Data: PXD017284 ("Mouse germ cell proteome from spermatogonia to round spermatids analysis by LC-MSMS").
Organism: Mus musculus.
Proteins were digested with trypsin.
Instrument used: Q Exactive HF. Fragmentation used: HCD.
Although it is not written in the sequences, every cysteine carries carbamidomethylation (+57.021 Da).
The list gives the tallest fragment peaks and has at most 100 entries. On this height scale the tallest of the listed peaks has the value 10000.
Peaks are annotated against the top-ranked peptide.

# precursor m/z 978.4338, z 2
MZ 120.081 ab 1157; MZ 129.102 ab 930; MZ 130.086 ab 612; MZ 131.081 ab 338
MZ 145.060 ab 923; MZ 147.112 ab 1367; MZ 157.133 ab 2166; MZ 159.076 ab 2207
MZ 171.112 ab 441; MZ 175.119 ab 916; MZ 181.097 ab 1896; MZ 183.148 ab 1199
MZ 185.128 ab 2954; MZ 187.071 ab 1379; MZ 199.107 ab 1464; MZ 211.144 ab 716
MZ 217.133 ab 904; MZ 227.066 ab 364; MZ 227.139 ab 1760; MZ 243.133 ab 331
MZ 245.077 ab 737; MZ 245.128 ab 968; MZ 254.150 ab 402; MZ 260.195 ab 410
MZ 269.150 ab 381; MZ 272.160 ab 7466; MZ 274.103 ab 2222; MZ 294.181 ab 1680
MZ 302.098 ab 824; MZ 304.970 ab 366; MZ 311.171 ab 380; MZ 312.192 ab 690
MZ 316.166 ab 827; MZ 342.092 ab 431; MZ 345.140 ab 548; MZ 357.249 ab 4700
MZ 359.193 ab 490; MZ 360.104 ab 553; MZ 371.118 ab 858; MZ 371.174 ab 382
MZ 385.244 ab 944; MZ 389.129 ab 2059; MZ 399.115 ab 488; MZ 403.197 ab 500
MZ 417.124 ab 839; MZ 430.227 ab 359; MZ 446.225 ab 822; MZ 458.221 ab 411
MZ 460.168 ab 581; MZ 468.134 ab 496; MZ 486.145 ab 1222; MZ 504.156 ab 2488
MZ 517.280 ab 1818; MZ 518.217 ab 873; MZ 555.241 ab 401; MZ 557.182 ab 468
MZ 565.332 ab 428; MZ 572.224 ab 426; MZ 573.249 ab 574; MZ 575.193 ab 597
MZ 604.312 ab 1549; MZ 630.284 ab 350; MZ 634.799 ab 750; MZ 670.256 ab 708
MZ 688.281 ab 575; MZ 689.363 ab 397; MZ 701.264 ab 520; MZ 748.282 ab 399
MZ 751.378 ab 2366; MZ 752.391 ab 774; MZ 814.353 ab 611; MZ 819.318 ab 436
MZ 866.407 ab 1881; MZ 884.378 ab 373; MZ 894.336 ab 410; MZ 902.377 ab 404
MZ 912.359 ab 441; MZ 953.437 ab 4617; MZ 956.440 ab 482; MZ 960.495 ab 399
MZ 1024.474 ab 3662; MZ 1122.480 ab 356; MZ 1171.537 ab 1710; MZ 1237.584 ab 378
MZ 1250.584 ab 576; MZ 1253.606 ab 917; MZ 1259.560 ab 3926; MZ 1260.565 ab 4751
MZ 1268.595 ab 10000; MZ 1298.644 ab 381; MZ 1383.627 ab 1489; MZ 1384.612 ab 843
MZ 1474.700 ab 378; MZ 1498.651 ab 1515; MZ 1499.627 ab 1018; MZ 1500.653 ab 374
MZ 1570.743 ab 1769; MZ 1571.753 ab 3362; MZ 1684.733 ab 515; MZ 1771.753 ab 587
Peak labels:
147.112 → y(1)
260.195 → y(2)
357.249 → y(3)
517.280 → y(4)
604.312 → y(5)
751.378 → y(6)
866.407 → y(7)
953.437 → y(8)
1024.474 → y(9)
1171.537 → y(10)
1268.595 → y(11)
634.799 → y(11)^2+
1383.627 → y(12)
1498.651 → y(13)
814.353 → y(14)^2+
1684.733 → y(15)
1771.753 → y(16)
185.128 → b(2)
272.160 → b(3)
458.221 → b(5)
573.249 → b(6)
688.281 → b(7)
129.102 → y(1)-18
130.086 → y(1)-17
1250.584 → y(11)-18
254.150 → b(3)-18
311.171 → b(4)-18
555.241 → b(6)-18
157.133 → a(2)
430.227 → a(5)
131.081 → internal AS-28
145.060 → internal SG
159.076 → internal AS
183.148 → internal PI-28
187.071 → internal GE
211.144 → internal PI
217.133 → internal PF-28
227.066 → internal ED-18
245.077 → internal ED
245.128 → internal PF
274.103 → internal SGE
302.098 → internal GED
316.166 → internal PFA
342.092 → internal EDD-18
345.140 → internal ASGE
360.104 → internal EDD
371.174 → internal CPI
389.129 → internal SGED
403.197 → internal PFAS
417.124 → internal GEDD
120.081 → imm F
Hits:
* LASGEDDPFASDFSCPIK	0.99
Share of listed intensity explained: 63% | Order taken from the database: L1-A2